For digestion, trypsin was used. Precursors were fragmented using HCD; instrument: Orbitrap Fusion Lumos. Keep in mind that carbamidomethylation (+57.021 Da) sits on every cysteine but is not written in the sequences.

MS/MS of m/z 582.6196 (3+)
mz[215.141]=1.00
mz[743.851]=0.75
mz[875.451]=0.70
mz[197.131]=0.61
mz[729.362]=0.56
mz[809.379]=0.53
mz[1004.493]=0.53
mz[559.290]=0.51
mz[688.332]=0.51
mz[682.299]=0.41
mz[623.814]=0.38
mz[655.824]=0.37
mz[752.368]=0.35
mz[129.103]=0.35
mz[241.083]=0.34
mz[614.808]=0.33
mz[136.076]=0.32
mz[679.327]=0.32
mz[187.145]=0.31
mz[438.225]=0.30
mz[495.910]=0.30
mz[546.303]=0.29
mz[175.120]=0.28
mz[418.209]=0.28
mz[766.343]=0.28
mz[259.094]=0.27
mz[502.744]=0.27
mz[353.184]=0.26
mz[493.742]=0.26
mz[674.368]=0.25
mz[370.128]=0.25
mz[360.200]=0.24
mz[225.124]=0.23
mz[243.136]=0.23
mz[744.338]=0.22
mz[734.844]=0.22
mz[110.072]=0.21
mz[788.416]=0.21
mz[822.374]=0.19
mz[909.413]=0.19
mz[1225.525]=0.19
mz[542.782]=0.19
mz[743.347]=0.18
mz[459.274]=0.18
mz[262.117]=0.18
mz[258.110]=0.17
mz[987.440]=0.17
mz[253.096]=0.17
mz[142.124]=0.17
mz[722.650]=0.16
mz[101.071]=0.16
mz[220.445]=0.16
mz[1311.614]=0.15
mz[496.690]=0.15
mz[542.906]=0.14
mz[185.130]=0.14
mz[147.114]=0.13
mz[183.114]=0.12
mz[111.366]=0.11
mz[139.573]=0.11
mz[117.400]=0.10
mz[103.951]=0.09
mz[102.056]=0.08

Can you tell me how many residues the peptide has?
The peptide is 14 residues long.

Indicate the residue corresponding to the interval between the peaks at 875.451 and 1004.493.
Difference 129.042, in line with glutamate (E) (residue mass 129.043).

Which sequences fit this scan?
ELQEELESNQKNER, probability 0.99

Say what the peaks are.
101.071 -> immonium Q, 102.056 -> a1, 175.120 -> y1, 215.141 -> a2, 225.124 -> b2-H2O, 241.083 -> int EE-H2O, 243.136 -> b2, 258.110 -> int QE, 259.094 -> int EE, 353.184 -> b3-H2O, 418.209 -> y3, 438.225 -> y7 2+, 493.742 -> y8-H2O 2+, 502.744 -> y8 2+, 546.303 -> y4, 559.290 -> y9 2+, 614.808 -> y10-H2O 2+, 623.814 -> y10 2+, 655.824 -> b11-H2O 2+, 674.368 -> y5, 679.327 -> y11-H2O 2+, 688.332 -> y11 2+, 743.347 -> y12-H2O 2+, 743.851 -> y12-NH3 2+, 752.368 -> y12 2+, 788.416 -> y6, 875.451 -> y7, 987.440 -> y8-NH3, 1004.493 -> y8, 1311.614 -> b11-NH3

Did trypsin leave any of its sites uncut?
1 missed: after K11.